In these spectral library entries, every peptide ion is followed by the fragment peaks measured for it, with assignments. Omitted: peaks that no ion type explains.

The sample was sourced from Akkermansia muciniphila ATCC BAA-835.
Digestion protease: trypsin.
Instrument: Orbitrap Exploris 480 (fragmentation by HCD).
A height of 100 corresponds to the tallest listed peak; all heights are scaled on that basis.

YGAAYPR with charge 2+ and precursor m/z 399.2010
#1 136.076[100] <Imm-Y>
#2 634.330[90] <y6>
#3 577.309[34] <y5>
#4 506.272[25] <y4>
#5 221.092[25] <b2>
#6 435.234[14] <y3>
#7 255.145[12] <y2-NH3>
#8 175.119[12] <y1>
#9 193.097[10] <a2>
#10 272.171[9] <y2>
#11 292.129[7] <b3>
#12 390.684[4] <parent-NH3²⁺>
#13 418.209[3] <y3-NH3>
#14 115.086[2] <int. AA-CO>
#15 200.103[2] <int. GAA>
#16 335.172[2] <a4>
#17 112.087[1] <Imm-R-NH3>
#18 143.082[1] <int. AA>
#19 158.093[1] <y1-NH3>
#20 363.168[1] <b4>
#21 617.305[1] <y6-NH3>
Confidence: 99%